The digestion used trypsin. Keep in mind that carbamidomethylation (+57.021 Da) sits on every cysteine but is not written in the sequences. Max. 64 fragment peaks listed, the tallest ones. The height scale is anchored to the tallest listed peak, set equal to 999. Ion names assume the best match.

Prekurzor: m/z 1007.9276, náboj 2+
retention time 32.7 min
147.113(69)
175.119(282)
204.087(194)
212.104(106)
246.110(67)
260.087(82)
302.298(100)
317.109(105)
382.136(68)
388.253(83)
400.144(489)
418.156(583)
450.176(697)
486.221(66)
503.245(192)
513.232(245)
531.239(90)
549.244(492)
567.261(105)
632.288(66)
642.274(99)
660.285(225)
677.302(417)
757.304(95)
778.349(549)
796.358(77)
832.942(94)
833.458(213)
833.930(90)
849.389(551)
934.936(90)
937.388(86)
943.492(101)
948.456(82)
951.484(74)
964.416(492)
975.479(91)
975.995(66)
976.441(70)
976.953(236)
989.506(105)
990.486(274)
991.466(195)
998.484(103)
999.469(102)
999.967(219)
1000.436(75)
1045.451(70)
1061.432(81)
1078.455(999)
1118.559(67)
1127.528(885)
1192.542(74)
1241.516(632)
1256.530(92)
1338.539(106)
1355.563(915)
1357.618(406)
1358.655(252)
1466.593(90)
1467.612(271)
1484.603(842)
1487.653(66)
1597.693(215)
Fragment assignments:
450.176 y3 +RDC
549.244 y4 +V
677.302 y5 +Q
778.349 y6 +T
849.389 y7 +A
964.416 y8 +D
1078.455 y9 +N
1241.516 y10 +Y
1355.563 y11 +N
1484.603 y12 +E
1597.693 y13 +I
246.110 b3 +TGS
418.156 b5 +GD
531.239 b6 +I
660.285 b7 +E
937.388 b9 +NY
1338.539 b13
1466.593 b14 +Q
1061.432 y9-17
400.144 b5-18
513.232 b6-18
642.274 b7-18
757.304 b8-17
503.245 a6
632.288 a7
260.087 int SGD
317.109 int GSGD
Matches: {"TGSGDIENYNDATQVRDC": "very strong, 99%"}
Explained intensity: 63%
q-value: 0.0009